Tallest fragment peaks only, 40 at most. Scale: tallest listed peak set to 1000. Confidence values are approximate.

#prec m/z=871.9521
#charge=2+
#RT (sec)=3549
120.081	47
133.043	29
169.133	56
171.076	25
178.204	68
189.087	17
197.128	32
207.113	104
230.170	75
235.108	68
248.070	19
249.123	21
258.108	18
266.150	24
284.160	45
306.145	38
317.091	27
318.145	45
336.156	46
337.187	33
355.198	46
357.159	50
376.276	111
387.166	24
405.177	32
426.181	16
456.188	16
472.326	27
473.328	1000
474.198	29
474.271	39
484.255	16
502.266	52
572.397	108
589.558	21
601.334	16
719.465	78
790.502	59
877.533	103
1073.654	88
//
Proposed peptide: SFTSSC(+57.02)PVSAFVPK(+229.16), confident
PTMs: carbamidomethylation on C6 and a TMT 6/10/11-plex tag on K14
Error: -0.9 ppm
Intensity explained: 88%
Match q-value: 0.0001
From protein: Oxaloacetate tautomerase FAHD1, mitochondrial (Fahd1, Q8R0F8)
Location: 121-134
Precursor neutral mass: 1741.890 Da
Residues whose order the peaks leave open: S1-F2, S4-C6, P7-V8
Fragment ions:
- y1, 376.28
- y2, 473.33
- y3, 572.40
- y4, 719.47
- y5, 790.50
- y6, 877.53
- y8, 1073.65
- b2, 235.11
- b3, 336.16
- b3-H2O, 318.15
- b4-H2O, 405.18
- a2, 207.11
- int PV-CO, 169.13
- int TS-H2O, 171.08
- int TS, 189.09
- int PV, 197.13
- int SC(+57.02), 248.07
- int FT, 249.12
- int PVS-H2O, 266.15
- int PVS, 284.16
- int SAF, 306.15
- int PVSA, 355.20
- int C(+57.02)PV, 357.16
- int PVSAF, 502.27
- int PVSAFV, 601.33
- imm(F), 120.08
- imm(C(cam)), 133.04
- cleaved tag, 230.17

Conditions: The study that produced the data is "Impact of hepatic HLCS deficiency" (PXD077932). The sample was taken from Mus musculus. The sample: run type: fraction series; material: liver; genotype: Hlcs floxed; time: 24 h fasted; tmt mix: eGFP-injected control and iCre-injected Hlcs liver knockout; fraction: 4. Protein cleavage by trypsin. Spectra from Orbitrap Fusion Lumos, fragmentation method HCD.